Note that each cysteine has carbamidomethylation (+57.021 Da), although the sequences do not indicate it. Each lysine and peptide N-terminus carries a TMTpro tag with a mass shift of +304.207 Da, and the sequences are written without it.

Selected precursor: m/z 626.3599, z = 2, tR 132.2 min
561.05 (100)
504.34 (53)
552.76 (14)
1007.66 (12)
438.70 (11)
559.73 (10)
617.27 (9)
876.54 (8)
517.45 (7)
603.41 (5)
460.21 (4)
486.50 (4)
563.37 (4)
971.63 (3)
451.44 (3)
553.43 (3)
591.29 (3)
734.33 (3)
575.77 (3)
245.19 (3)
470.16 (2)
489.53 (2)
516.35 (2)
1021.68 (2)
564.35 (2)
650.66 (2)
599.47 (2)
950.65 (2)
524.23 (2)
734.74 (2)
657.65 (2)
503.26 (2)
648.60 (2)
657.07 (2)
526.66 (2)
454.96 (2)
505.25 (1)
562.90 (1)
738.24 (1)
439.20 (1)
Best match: AAGVCLMLL, probability 98%
PTMs: only the fixed ones
Molecular formula: C49[13C]7H99N11[15N]2O14S2
Theoretical neutral mass: 1250.7051 Da
Bonds covered: 3 of 8
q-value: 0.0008
Organism: Mus musculus
Marked peaks:
504.34  b3
1007.66  b7
617.27  precursor-18^2
876.54  y8 or b6
603.41  b4
245.19  y2
505.25  b3 iso1

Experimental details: The sample derives from Mus musculus. Conditions of this sample: material: retina; mixed conditions: nine mouse strains at 4, 12 and 18 months, both sexes, plus pooled carrier channel. For digestion, trypsin was used. MS instrument: Orbitrap Eclipse | fragmentation: CID. Expect fragment mass errors of up to 0.5 m/z.